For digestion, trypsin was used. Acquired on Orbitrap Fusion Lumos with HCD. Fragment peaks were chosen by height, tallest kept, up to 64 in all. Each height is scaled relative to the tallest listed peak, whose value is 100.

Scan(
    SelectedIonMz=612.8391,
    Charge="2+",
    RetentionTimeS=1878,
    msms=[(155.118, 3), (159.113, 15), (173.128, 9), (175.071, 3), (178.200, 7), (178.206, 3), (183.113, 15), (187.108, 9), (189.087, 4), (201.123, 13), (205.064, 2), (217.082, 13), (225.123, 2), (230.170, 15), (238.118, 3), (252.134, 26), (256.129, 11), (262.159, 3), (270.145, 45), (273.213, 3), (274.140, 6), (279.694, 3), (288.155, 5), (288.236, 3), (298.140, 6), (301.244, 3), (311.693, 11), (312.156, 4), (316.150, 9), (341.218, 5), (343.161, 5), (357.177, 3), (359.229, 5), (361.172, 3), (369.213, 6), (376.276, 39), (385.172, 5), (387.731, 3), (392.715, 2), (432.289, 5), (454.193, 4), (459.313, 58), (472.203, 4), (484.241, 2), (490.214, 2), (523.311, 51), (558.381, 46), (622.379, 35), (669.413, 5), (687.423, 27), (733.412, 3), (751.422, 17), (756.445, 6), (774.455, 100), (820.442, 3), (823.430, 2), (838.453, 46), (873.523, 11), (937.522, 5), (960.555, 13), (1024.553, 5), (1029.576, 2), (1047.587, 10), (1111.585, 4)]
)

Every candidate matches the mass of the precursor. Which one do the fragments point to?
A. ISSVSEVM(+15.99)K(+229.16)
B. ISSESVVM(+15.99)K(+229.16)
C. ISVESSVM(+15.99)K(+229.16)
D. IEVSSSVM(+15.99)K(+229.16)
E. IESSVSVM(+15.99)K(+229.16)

ISSVSEVM(+15.99)K(+229.16), labeled A.

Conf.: 99%
Explained peaks: 173.128 (a2) | 183.113 (b2-H2O) | 201.123 (b2) | 230.170 (intact tag) | 256.129 (int(SSV-H2O)) | 270.145 (b3-H2O) | 274.140 (int(SSV)) | 288.155 (b3) | 298.140 (int(VSE-H2O)) | 316.150 (int(VSE)) | 361.172 (int(SSVS)) | 369.213 (b4-H2O) | 376.276 (y1) | 459.313 (y2-CH4SO) | 523.311 (y2) | 558.381 (y3-CH4SO) | 622.379 (y3) | 687.423 (y4-CH4SO) | 733.412 (y4-H2O) | 751.422 (y4) | 774.455 (y5-CH4SO) | 820.442 (y5-H2O) | 838.453 (y5) | 873.523 (y6-CH4SO) | 937.522 (y6) | 960.555 (y7-CH4SO) | 1024.553 (y7) | 1047.587 (y8-CH4SO) | 1111.585 (y8)